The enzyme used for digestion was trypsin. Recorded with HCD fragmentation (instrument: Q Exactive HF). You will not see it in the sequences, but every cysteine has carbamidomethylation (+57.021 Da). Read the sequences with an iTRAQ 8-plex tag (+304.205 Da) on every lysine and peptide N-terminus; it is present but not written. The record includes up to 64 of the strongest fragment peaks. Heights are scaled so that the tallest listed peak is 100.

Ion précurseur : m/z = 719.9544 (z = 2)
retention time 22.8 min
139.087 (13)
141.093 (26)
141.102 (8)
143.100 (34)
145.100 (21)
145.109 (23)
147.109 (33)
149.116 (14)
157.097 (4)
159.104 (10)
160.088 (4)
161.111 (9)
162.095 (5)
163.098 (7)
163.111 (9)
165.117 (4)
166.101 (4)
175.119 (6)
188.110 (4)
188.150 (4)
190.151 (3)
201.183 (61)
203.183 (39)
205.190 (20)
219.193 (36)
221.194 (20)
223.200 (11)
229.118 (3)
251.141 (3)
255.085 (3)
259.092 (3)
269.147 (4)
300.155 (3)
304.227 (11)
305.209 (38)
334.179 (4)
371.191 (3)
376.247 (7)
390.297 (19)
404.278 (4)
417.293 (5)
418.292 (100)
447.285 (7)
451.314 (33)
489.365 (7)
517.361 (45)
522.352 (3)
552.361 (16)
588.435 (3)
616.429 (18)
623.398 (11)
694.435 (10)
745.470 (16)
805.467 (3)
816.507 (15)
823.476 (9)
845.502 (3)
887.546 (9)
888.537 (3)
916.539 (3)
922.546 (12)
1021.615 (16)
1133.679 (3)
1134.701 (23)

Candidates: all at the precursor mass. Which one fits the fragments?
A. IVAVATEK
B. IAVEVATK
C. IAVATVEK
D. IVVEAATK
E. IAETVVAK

Option: D; peptide: IVVEAATK.

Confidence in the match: 99%
Peak annotations: 451.31 -> y1, 552.36 -> y2, 623.40 -> y3, 694.44 -> y4, 823.48 -> y5, 922.55 -> y6, 1021.62 -> y7, 418.29 -> b1, 517.36 -> b2, 616.43 -> b3, 745.47 -> b4, 816.51 -> b5, 887.55 -> b6, 805.47 -> y5-18, 390.30 -> a1, 489.37 -> a2, 588.44 -> a3, 300.16 -> internal VEA, 371.19 -> internal VEAA, 305.21 -> tag ion